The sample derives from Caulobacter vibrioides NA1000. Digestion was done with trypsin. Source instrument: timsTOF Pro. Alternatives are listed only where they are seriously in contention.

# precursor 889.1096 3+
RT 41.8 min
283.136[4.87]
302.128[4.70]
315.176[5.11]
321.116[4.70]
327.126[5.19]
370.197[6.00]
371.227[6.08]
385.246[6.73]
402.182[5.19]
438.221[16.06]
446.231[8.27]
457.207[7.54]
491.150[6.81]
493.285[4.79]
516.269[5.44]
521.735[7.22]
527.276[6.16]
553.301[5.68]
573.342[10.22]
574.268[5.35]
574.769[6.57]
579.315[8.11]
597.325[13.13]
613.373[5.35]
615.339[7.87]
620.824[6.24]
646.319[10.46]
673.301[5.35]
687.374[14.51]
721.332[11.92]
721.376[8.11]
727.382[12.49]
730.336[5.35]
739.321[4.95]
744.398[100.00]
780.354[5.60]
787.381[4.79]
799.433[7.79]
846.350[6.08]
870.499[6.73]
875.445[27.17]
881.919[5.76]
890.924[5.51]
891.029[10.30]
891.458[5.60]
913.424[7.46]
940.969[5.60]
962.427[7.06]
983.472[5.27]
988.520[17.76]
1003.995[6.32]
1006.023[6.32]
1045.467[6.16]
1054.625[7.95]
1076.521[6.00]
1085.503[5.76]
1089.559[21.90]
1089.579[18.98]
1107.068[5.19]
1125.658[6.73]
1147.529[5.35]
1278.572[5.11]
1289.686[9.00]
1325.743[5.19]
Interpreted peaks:
438.221 → y8^2
516.269 → b5
573.342 → y5
597.325 → b6-H2O
615.339 → b6
687.374 → y6
727.382 → y7-NH3
744.398 → y7
787.381 → b8
875.445 → y8
988.520 → y9
1089.579 → y10
1289.686 → y12
Interpretation: LAETTVDGTSGGGMVTVTLMGNGELVR (0.90)
Mods: none
Molecular formula: C110H189N31O41S2
Calculated monoisotopic mass: 2664.3099 Da
Error: -1.1 ppm
Cleavages seen: 10 of 26
Source protein: Nucleoid-associated protein CCNA_00269 (CCNA_00269, B8GYD9)
Position in protein: 25-51
Taxon: Caulobacter vibrioides
Order not shown by the fragments: L1-T5, D7-G8, T9-V15, T16-V17, G23-R27